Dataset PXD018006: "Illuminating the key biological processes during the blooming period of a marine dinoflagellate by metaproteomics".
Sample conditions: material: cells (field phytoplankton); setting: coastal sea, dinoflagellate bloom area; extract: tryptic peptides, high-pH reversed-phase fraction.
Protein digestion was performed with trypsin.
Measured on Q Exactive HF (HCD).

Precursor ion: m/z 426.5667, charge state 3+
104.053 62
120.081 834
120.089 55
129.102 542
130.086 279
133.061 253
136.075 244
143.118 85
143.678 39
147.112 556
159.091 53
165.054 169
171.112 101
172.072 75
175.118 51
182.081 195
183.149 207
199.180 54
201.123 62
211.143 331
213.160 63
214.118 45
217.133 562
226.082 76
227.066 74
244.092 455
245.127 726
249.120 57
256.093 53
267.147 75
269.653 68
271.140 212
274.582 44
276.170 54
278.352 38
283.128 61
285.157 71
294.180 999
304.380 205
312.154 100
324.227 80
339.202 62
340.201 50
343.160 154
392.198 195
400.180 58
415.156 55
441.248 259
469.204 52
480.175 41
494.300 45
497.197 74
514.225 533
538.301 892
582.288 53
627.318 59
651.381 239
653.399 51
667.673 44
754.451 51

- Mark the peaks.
  147.112 → y1 +K
294.180 → y2 +F
441.248 → y3 +F
538.301 → y4 +P
269.653 → y4^2
651.381 → y5 +L
244.092 → b2 +DQ
343.160 → b3 +V
514.225 → b5 +NG
129.102 → y1-18
130.086 → y1-17
276.170 → y2-18
226.082 → b2-18
227.066 → b2-17
497.197 → b5-17
143.118 → internal GI-28
171.112 → internal GI
172.072 → internal NG
183.149 → internal LP-28
211.143 → internal LP
214.118 → internal VN
217.133 → internal PF-28
245.127 → internal PF
271.140 → internal VNG
285.157 → internal NGI
324.227 → internal ILP
392.198 → internal PFF
120.081 → immonium F

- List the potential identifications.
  {"DQVNGILPFFK": 0.99}

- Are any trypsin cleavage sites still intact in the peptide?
  There are none.